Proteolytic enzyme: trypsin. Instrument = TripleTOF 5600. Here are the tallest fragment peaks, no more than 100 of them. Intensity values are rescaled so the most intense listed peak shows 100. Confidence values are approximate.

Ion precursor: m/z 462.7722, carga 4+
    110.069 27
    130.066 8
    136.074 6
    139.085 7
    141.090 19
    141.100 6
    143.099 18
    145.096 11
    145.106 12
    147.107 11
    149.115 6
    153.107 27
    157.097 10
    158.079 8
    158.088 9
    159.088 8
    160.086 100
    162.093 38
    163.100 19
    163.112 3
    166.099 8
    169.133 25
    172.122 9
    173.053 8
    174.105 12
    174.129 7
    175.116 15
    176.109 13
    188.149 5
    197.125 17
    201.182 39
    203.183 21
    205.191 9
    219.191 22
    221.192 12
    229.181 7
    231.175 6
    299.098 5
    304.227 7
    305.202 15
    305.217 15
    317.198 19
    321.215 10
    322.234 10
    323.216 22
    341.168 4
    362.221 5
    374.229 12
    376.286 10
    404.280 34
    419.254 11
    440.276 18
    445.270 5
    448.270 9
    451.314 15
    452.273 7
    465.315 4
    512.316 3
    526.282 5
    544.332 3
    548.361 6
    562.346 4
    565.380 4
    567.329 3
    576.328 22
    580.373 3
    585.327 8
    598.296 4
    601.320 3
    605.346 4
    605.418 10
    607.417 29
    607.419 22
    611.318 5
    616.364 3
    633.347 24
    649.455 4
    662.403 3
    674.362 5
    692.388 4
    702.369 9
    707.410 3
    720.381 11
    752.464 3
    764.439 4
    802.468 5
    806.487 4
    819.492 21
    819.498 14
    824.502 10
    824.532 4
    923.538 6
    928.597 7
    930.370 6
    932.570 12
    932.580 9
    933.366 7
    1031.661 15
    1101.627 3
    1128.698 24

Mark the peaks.
y1 +R = 175.116 | y2 +K(+304.21) = 607.419 | y4 +PD = 819.498 | y5 +L = 932.580 | y6 +V = 1031.661 | y7 +P = 1128.698 | b1 +(+304.21)-V = 404.280 | b3 +GD = 576.328 | b4 +G = 633.347 | b5 +S = 720.381 | y4-17 = 802.468 | b5-18 = 702.369 | a1 = 376.286 | a5 = 692.388

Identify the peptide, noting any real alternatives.
1) (+304.21)-VGDGSPVLPDK(+304.21)R [0.99]

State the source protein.
ADP-ribosylation factor-like protein 6-interacting protein 6 (Arl6ip6, Q8BH07), residues 76 to 87.

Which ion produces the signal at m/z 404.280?
The m/z 404.280 peak is b1, meaning the first residue (V), charge 1+.

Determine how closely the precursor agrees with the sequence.
We calculate m/z 462.7754, so the error is -7.0 ppm.